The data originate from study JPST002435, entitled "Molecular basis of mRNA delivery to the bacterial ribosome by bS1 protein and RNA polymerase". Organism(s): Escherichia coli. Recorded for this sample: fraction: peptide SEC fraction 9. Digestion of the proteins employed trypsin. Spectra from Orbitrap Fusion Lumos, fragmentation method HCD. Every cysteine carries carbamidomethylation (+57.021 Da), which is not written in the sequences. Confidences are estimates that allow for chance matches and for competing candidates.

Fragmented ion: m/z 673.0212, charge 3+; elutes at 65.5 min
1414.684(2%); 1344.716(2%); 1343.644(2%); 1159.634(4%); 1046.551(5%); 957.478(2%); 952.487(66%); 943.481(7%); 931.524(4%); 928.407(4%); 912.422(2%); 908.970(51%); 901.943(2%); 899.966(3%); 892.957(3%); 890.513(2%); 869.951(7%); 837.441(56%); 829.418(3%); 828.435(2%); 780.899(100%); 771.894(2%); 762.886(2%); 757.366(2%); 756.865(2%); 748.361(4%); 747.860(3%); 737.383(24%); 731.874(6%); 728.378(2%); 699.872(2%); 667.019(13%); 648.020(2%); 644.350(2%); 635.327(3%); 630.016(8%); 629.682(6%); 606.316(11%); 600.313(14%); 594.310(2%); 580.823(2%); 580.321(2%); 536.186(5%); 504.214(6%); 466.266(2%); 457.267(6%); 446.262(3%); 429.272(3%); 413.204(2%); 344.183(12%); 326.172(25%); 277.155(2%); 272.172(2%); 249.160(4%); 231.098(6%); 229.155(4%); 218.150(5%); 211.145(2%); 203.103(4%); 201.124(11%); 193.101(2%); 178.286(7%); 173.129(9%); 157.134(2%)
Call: ISE(me)LSEGQIDTLRDEVAK
Est. probability: 0.90
Other contenders: none in contention
Modified residues: methylation on E3
Monoisotopic mass: 2016.0375 Da
Precursor mass error: +2.1 ppm
Backbone bonds with an ion: 12 of 17
Protein match: Small ribosomal subunit protein uS13 (rpsM, P0A7T1)
Location: 45-62
Species: Escherichia coli
Observed mass: 2016.042 Da
Stretches of unproven order: T11-D14, E15-V16, A17-K18
Fragment ions: y2 218.150, y4 446.262, y8 931.524, y8^2 466.266, y9 1046.551, y10 1159.634, y10^2 580.321, y11^2 644.350, y12 1344.716, y13^2 737.383, y14^2 780.899, y15^2 837.441, y16^2 908.970, y16^3 606.316, y17^2 952.487, y17^3 635.327, b2 201.124, b3 344.183, b4 457.267, y13-18^2 728.378, y14-18^2 771.894, y15-18^2 828.435, y16-18^2 899.966, y17-18^2 943.481, b3-18 326.172, a2 173.129, a4 429.272, precursor-18^3 667.019, int SE(me)-28 203.103, int SE(me) 231.098, y10^2+i 580.823